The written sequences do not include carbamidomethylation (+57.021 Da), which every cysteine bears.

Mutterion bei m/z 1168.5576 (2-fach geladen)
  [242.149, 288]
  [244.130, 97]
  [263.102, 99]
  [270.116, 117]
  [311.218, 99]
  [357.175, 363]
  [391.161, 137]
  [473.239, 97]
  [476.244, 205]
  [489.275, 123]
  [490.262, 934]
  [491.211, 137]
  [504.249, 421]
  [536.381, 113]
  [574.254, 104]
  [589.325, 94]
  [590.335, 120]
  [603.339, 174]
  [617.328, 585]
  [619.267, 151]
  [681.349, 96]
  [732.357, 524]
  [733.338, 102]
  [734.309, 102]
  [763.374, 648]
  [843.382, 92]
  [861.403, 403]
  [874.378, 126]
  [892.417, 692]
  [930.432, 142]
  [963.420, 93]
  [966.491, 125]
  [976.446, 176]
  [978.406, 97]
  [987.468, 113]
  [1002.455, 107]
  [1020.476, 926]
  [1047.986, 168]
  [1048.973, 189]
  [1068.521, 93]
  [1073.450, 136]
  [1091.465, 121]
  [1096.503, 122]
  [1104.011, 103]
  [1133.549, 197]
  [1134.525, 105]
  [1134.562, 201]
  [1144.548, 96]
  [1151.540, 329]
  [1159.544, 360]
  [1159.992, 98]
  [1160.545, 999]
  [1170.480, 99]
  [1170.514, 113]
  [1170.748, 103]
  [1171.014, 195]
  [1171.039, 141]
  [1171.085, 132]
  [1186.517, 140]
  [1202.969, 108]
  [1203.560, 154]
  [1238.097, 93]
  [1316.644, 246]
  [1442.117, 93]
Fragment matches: 490.262 y4; 603.339 y5 +L; 763.374 y6 +C; 892.417 y7 +E; 1020.476 y8 +Q; 1133.549 y9 +I; 681.349 y11²⁺ +DL; 1047.986 y17²⁺; 242.149 b2 +LQ; 357.175 b3 +D; 504.249 b4 +F; 617.328 b5 +L; 732.357 b6 +D; 861.403 b7 +E; 1203.560 b10 +NDL; 1316.644 b11 +I; 244.130 y2-NH3; 473.239 y4-NH3; 1002.455 y8-H2O; 843.382 b7-H2O; 1073.450 b9-NH3; 1186.517 b10-NH3; 1159.544 prec-H2O²⁺; 263.102 internal DF; 391.161 internal QDF; 491.211 internal DFLD; 1134.562 y9 13C
Best hit: LQDFLDENDLIQECLTQNK
Match confidence: high, 99%
PTMs: only the fixed ones
Matched intensity: 60%
Cleavages seen: 13 of 18
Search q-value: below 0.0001
Order taken from the database: L1-Q2, D9-L10, T16-K19

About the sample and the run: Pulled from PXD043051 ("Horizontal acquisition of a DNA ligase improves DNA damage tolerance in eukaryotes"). Organism: Adineta vaga. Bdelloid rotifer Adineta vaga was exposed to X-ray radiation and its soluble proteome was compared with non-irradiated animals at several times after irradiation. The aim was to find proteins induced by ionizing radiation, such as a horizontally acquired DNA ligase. The sample: material: whole animal soluble protein extract. Cleaved with trypsin. Acquisition instrument: timsTOF Pro.